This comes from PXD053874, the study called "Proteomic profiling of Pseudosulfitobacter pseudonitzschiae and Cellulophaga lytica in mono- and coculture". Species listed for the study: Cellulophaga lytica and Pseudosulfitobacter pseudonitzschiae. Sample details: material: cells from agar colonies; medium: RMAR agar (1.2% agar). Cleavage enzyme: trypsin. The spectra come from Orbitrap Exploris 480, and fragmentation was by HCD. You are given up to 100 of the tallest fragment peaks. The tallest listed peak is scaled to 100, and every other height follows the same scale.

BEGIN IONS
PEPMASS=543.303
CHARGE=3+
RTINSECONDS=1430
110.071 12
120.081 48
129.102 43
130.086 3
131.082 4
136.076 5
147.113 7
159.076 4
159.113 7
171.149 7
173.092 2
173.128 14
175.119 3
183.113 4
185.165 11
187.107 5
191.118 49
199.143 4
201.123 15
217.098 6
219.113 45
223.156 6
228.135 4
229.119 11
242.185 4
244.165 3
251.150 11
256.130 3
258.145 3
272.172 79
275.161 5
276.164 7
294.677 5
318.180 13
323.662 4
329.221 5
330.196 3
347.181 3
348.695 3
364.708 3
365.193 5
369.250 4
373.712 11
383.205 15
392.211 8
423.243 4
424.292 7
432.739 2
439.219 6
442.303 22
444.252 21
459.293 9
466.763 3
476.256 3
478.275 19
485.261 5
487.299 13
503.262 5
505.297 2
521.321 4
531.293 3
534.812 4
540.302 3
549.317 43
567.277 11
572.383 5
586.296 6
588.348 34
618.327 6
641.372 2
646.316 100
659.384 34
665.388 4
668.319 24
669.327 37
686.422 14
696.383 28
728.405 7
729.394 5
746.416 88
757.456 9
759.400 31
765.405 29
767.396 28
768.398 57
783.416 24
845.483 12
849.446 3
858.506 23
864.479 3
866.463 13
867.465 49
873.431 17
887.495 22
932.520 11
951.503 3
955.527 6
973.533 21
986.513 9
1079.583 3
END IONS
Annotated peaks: 147.113 -> y1 +K, 244.165 -> y2 +P, 487.299 -> y4 +SR, 588.348 -> y5 +T, 294.677 -> y5 2+, 659.384 -> y6 +A, 330.196 -> y6 2+, 746.416 -> y7 +S, 373.712 -> y7 2+, 845.483 -> y8 +V, 423.243 -> y8 2+, 932.520 -> y9 +S, 466.763 -> y9 2+, 1079.583 -> y10 +F, 540.302 -> y10 2+, 251.150 -> b2 +HL, 365.193 -> b3 +N, 478.275 -> b4 +L, 549.317 -> b5 +A, 275.161 -> b5 2+, 696.383 -> b6 +F, 348.695 -> b6 2+, 783.416 -> b7 +S, 392.211 -> b7 2+, 485.261 -> b9 2+ +VS, 129.102 -> y1-H2O, 130.086 -> y1-NH3, 641.372 -> y6-H2O, 728.405 -> y7-H2O, 729.394 -> y7-NH3, 364.708 -> y7-H2O 2+, 347.181 -> b3-H2O, 765.405 -> b7-H2O, 383.205 -> b7-H2O 2+, 864.479 -> b8-H2O, 432.739 -> b8-H2O 2+, 951.503 -> b9-H2O, 476.256 -> b9-H2O 2+, 223.156 -> a2, 521.321 -> a5, 258.145 -> internal VSA, 110.071 -> immonium H, 120.081 -> immonium F
Top hit: HLNLAFSVSATSRPK
Match confidence: secure
Modifications: none
Chemical formula: C72H118N22O21
Monoisotopic mass: 1626.8842 Da
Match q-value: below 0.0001
Protein: Guanylate kinase (gmk, F0RAS7)
Location: 29-43
Protein's organism: Cellulophaga lytica
Residues whose order the peaks leave open: H1-L2, S12-R13
Likely interfering peptide: AFVVTGAYEK [z=2] - 219.113 -> b2, 318.180 -> b3, 439.219 -> y3, 567.277 -> y5, 767.396 -> y7, 866.463 -> y8